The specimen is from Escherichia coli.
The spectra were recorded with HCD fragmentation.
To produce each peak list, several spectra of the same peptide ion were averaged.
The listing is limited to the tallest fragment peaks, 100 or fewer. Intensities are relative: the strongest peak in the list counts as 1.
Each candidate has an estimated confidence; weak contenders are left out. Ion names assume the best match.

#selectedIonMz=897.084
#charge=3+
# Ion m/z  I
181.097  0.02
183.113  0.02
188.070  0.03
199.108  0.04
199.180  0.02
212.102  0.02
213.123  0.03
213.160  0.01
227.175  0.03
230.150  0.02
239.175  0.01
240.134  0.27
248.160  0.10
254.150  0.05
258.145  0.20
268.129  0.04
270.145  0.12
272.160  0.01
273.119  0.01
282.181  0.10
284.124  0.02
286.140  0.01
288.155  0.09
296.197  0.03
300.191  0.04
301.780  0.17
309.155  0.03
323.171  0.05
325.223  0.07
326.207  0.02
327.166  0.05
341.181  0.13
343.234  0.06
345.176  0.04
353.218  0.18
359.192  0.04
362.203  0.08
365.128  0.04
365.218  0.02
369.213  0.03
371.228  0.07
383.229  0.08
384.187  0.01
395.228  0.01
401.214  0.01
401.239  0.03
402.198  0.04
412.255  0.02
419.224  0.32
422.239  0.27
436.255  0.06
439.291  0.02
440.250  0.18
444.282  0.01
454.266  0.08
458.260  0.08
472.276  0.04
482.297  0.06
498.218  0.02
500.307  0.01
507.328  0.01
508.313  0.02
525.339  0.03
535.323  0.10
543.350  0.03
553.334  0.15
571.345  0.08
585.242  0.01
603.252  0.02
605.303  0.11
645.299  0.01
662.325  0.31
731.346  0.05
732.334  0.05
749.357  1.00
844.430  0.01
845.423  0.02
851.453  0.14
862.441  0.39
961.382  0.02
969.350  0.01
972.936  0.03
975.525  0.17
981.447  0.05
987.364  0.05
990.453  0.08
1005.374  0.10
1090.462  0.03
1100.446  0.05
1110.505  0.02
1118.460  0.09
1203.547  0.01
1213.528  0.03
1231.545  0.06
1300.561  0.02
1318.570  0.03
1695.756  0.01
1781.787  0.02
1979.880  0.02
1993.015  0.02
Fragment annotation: 248.160 y2 +TK, 362.203 y3 +N, 419.224 y4 +G, 605.303 y5 +W, 662.325 y6 +G, 749.357 y7 +S, 862.441 y8 +I, 975.525 y9 +L, 258.145 b3 +VAS, 371.228 b4 +I, 458.260 b5 +S, 571.345 b6 +L, 345.176 y3-NH3, 401.214 y4-H2O, 402.198 y4-NH3, 645.299 y6-NH3, 731.346 y7-H2O, 732.334 y7-NH3, 844.430 y8-H2O, 240.134 b3-H2O, 353.218 b4-H2O, 440.250 b5-H2O, 553.334 b6-H2O, 230.150 a3, 343.234 a4, 543.350 a6, 181.097 internal PT-H2O, 199.108 internal PT, 199.180 internal LI-CO, 227.175 internal LI, 254.150 internal ASI-H2O, 268.129 internal PTS-H2O, 270.145 internal SIS-H2O, 272.160 internal ASI, 273.119 internal GNT, 286.140 internal PTS, 288.155 internal SIS, 359.192 internal ASIS, 401.239 internal SISL
Best candidate: VASISLPTSCASAGT(ph)QC(cam)LISGWGNTK [tentative] / VASISLPTSCAS(ph)AGTQC(cam)LISGWGNTK [doubtful] / VASISLPTS(ph)CASAGTQC(cam)LISGWGNTK [doubtful] / VASISLPT(ph)SCASAGTQC(cam)LISGWGNTK [doubtful]